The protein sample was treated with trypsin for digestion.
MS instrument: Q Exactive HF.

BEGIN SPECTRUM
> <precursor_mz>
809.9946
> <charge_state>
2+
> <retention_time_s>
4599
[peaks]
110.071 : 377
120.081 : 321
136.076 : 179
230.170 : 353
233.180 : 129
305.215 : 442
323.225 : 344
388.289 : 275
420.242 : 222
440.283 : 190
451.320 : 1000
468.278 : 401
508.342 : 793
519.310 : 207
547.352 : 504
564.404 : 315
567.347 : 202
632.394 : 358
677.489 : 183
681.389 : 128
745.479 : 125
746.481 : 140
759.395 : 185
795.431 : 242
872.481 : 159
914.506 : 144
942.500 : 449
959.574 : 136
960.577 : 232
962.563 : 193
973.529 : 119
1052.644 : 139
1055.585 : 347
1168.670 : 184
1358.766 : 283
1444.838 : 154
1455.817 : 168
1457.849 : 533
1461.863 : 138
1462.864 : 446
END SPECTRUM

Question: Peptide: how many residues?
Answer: 8 amino acid residues.

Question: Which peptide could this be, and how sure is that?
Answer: [TMTpro]-YVNNFILK[TMTpro], confident

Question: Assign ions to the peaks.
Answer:
120.081	immonium F
136.076	immonium Y
305.215	intact tag
440.283	a1
451.320	y1
468.278	b1
564.404	y2
567.347	b2
677.489	y3
681.389	b3
795.431	b4
914.506	a5
942.500	b5
1052.644	y6
1055.585	b6
1168.670	b7

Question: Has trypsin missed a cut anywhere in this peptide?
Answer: None present.

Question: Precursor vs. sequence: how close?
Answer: Expected m/z 809.9943; deviation +0.4 ppm.

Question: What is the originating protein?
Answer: Kelch-like 9 (Drosophila) (Klhl9, B5DEL5), residues 172 to 179.